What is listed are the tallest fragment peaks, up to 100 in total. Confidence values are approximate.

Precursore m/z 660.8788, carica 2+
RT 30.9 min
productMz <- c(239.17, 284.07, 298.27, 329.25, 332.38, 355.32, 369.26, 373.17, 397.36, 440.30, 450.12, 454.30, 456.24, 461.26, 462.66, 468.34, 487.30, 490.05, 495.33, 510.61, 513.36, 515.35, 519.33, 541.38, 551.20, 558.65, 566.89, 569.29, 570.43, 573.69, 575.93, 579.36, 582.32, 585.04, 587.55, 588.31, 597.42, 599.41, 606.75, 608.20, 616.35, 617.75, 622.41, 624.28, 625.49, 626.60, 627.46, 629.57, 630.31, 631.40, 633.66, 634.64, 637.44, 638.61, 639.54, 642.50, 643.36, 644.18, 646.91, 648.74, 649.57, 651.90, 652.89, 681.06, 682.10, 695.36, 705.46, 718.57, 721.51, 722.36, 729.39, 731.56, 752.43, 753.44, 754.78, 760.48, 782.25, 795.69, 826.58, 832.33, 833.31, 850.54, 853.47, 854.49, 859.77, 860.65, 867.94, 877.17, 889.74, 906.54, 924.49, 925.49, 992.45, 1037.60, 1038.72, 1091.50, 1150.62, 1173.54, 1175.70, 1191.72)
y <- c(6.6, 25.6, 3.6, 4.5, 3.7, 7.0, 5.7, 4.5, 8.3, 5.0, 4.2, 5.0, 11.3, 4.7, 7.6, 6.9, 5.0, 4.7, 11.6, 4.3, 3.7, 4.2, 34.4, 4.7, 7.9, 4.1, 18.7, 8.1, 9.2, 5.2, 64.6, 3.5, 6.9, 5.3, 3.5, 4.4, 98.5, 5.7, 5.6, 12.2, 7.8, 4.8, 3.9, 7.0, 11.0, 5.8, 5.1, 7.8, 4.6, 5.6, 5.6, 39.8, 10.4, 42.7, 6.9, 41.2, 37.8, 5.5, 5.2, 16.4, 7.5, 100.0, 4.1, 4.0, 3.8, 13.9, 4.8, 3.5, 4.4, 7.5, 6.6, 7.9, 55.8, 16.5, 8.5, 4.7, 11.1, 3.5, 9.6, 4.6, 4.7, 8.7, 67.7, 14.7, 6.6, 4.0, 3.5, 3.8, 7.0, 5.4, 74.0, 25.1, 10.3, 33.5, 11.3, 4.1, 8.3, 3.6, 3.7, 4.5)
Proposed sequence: AVIIATGAEYK(cam)K
Confidence: very likely, 85%
Mods: carbamidomethylation on K11
Formula: C60H101N15O18
Monoisotopic mass: 1319.7449 Da
Mass error: -1.4 ppm
Matched intensity: 48%
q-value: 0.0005
Peak labels:
332.38	y2
495.33	y3
624.28	y4
695.36	y5
752.43	y6
853.47	y7
924.49	y8
1037.60	y9
519.33	y9^2+
1150.62	y10
575.93	y10^2+
625.49	y11^2+
397.36	b4
468.34	b5
569.29	b6
826.58	b9
906.54	y8-H2O
566.89	y10-H2O^2+
369.26	a4
440.30	a5
541.38	a6
651.90	parent-H2O^2+
753.44	y6 M+1
854.49	y7 M+1
925.49	y8 M+1
1038.72	y9 M+1

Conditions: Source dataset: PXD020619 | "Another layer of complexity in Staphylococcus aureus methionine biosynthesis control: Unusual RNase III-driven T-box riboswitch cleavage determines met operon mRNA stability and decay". Sample origin: Staphylococcus aureus subsp. aureus str. Newman. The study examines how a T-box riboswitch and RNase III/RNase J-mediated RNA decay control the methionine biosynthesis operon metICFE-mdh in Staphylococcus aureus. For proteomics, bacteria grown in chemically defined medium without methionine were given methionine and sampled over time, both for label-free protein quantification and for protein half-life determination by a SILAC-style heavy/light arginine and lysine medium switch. Cleavage enzyme: trypsin. MS2 fragmentation method: CID. Low-resolution MS/MS; allow 0.5 m/z on fragment masses.